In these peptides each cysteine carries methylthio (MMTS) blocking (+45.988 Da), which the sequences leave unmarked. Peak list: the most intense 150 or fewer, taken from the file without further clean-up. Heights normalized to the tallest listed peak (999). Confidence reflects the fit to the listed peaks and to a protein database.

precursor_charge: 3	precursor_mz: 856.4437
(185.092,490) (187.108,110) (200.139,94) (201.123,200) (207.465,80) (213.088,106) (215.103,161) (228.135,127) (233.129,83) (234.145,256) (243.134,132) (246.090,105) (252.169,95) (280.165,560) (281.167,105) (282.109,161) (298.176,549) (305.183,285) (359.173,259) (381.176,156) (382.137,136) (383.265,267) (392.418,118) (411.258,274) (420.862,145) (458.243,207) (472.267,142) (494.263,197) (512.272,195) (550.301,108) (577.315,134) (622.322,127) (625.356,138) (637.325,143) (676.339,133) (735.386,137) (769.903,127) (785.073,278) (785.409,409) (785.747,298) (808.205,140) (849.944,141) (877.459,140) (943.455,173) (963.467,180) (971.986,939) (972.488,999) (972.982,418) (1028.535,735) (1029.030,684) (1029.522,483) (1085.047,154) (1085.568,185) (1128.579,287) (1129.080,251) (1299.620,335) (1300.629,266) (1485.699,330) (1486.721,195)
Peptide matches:
* VDPSIIGGMIVSVGDKYVDMSVASK	very likely
PTMs: none
Observed mass: 2566.309 Da
Peak identities:
| m/z | ion |
|---|---|
| 185.092 | int PS |
| 187.108 | a2 |
| 201.123 | int SI |
| 213.088 | int DP |
| 215.103 | b2 |
| 228.135 | int IGG |
| 234.145 | y2 |
| 246.090 | int GGM |
| 280.165 | int PSI-H2O |
| 281.167 | int PSI-H2O iso1 |
| 298.176 | int PSI |
| 305.183 | y3 |
| 359.173 | int IGGM |
| 381.176 | b4-H2O |
| 411.258 | int PSII |
| 494.263 | b5-H2O |
| 512.272 | b5 |
| 622.322 | y6 |
| 625.356 | b6 |
| 785.073 | y23^3 |
| 785.409 | y23^3 iso1 |
| 785.747 | y23^3 iso2 |
| 963.467 | y19-NH3^2 |
| 971.986 | y19^2 |
| 972.488 | y19^2 iso1 |
| 972.982 | y19^2 iso2 |
| 1028.535 | y20^2 |
| 1029.030 | y20^2 iso1 |
| 1029.522 | y20^2 iso2 |
| 1128.579 | y22^2 |
| 1129.080 | y22^2 iso1 |
| 1299.620 | y12 |
| 1300.629 | y12 iso1 |

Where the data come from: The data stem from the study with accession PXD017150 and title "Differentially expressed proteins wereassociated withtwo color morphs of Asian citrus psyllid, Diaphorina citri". Biological source: Diaphorina citri. The peptides come from proteins digested with trypsin. MS instrument: Q Exactive.